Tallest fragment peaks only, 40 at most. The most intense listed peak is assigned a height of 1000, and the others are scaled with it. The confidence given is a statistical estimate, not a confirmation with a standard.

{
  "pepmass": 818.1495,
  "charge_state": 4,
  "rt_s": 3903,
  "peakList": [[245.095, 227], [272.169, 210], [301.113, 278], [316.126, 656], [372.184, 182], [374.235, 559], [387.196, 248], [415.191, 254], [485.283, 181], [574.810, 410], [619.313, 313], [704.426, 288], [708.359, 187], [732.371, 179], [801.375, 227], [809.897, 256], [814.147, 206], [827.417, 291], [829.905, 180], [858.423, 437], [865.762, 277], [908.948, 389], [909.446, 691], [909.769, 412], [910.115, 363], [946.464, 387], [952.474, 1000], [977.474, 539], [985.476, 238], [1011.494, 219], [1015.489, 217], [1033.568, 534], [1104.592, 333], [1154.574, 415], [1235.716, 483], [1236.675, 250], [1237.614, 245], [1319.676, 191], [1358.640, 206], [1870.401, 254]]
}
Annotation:
y6 2+ 374.24
y10 2+ 574.81
y15 2+ 829.91
y16 2+ +G 858.42
y17 2+ +T 908.95
y18 2+ +H 977.47
y20 3+ +LK 732.37
y22 3+ +WV 827.42
y23 3+ +D 865.76
y24 3+ +M 909.45
y25 3+ +E 952.47
y26 3+ +V 985.48
b3 +SNN 316.13
b4 +V 415.19
a4 387.20
int. AND 301.11
Top hit: SNNVEMDWVLKHTGPNSPDTANDGFVRLR (90%)
Monoisotopic mass: 3268.5684 Da
Error: +0.2 ppm
Matched intensity: 49%
Bond coverage: 12 of 28
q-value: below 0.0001
From protein: Heterogeneous nuclear ribonucleoprotein H (HNRNPH1, P31943)
Taxon: Homo sapiens

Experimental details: The sample was sourced from Homo sapiens. The peptides come from proteins digested with trypsin. Instrument and fragmentation method: Q Exactive HF-X, HCD.